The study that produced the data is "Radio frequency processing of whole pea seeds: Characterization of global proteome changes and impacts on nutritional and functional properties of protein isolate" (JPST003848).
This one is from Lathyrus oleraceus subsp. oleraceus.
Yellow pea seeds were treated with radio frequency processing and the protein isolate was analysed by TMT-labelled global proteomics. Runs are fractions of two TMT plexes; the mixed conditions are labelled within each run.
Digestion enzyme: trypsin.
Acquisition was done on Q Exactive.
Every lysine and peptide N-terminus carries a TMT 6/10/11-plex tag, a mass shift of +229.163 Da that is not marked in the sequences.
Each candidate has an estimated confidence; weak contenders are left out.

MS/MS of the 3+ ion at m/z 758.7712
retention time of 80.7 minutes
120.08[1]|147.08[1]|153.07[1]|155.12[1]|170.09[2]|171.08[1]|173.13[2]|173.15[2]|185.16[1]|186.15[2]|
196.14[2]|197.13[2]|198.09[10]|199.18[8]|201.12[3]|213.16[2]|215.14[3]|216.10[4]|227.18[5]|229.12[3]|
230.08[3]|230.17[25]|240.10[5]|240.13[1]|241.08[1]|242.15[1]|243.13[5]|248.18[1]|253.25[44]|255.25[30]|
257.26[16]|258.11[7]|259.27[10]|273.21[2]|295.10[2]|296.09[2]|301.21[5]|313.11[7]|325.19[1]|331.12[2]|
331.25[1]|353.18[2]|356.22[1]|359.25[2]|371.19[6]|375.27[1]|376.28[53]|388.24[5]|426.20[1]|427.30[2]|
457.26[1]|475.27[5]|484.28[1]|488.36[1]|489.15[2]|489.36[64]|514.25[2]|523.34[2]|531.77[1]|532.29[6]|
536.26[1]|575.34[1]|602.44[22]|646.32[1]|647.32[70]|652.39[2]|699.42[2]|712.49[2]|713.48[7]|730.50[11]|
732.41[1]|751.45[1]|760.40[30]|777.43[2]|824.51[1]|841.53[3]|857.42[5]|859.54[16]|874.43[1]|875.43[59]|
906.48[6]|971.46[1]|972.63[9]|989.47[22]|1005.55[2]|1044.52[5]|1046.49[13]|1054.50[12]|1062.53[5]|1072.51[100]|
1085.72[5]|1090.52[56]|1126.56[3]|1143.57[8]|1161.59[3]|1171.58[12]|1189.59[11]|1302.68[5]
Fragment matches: b9-H2O (1072.51) | b5 (647.32) | y2 (489.36) | b7 (875.43) | b9 (1090.52) | y1 (376.28) | b6 (760.40) | tag ion (230.17) | b8 (989.47) | y3 (602.44) | y5 (859.54) | b10-H2O (1171.58) | b10 (1189.59) | y4 (730.50) | internal NT-H2O (198.09) | y6 (972.63) | internal LI-CO (199.18) | y4-NH3 (713.48) | internal EQ (258.11) | internal DNT-H2O (313.11) | b4 (532.29) | internal IEQ (371.19) | a9 (1062.53) | b11 (1302.68) | b3 (475.27) | b1 (301.21) | b2 (388.24) | internal EQ-H2O (240.10) | internal LI (227.18) | internal IE (243.13) | y7 (1085.72) | b7-H2O (857.42) | internal NT (216.10) | y5-H2O (841.53) | internal DL (229.12) | internal DN (230.08) | internal IE-CO (215.14) | internal TV (201.12) | a10 (1161.59) | internal IEQ-H2O (353.18) | internal DNT (331.12) | a1 (273.21) | y4-H2O (712.49) | y1-NH3 (359.25) | internal TV-CO (173.13) | internal VL (213.16) | internal LIEQ (484.28) | internal QI (242.15) | b3-H2O (457.26) | internal LIE (356.22) | internal VL-CO (185.16) | b8-H2O (971.46) | a6 (732.41)
Rank 1: ASSGDLDNTVLIEQILK
Confidence: almost certain
Modified residues: only the fixed ones
Mass error: +1.5 ppm
Bond coverage: 16 of 16
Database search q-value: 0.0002
Species: Pisum sativum
Order not shown by the fragments: none